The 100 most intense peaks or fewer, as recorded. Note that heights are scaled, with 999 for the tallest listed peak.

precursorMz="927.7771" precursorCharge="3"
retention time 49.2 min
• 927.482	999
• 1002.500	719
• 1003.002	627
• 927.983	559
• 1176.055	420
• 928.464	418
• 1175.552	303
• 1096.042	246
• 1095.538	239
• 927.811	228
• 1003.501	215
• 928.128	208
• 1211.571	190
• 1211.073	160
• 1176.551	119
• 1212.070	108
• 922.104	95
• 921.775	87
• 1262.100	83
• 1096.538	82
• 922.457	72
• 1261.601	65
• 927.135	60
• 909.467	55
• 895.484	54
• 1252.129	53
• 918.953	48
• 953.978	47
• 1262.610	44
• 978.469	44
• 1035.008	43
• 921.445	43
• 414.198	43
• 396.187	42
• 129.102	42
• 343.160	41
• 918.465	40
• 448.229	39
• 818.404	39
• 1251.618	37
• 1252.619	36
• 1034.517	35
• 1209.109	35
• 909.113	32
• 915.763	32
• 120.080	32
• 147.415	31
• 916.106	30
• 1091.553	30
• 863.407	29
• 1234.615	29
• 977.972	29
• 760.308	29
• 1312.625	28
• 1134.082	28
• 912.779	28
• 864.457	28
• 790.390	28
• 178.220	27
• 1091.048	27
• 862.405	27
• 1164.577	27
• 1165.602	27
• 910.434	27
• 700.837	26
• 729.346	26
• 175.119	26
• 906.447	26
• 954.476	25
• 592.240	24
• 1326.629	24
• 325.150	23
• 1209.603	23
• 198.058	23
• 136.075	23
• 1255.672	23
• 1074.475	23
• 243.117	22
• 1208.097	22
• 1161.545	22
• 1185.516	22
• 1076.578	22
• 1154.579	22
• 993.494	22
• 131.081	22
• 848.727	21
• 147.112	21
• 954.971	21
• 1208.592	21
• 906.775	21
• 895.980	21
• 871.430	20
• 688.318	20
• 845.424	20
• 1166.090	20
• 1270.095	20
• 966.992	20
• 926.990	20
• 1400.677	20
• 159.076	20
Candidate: SATTAC[+57.0215]WPAFTVLGEARGDQVDWSR
Probability correct: 99%
PTMs: carbamidomethylation on C6; Elemental formula: C121H181N35O39S; Error: +4.2 ppm; Share of listed intensity explained: 50%; Cleavages seen: 13 of 24; Precursor neutral mass: 2780.309 Da
Marked peaks: y1 175.119, y3 448.229, y6 790.390, y12^2 688.318, y16^2 918.465, y17^2 953.978, y18^2 1002.500, y19^2 1095.538, y20^2 1175.552, y21^2 1211.073, y22^2 1261.601, b2 159.076, b6 592.240, b17^2 910.434, y18-H2O^2 993.494, b4-H2O 343.160, b5-H2O 414.198, b7-H2O 760.308, a2 131.081, precursor-H2O^3 921.775, imm. F 120.080, precursor-H2O^3 isotope 922.104, y17^2 isotope 954.476, y17^2 2nd isotope 954.971, y18^2 isotope 1003.002, y18^2 2nd isotope 1003.501, y19^2 isotope 1096.042, y19^2 2nd isotope 1096.538, y20^2 isotope 1176.055, y20^2 2nd isotope 1176.551, y21^2 isotope 1211.571, y21^2 2nd isotope 1212.070, y22^2 isotope 1262.100, y22^2 2nd isotope 1262.610

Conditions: The sample: run type: standard. Peptides were fragmented with HCD. These are synthetic peptides, not a digest.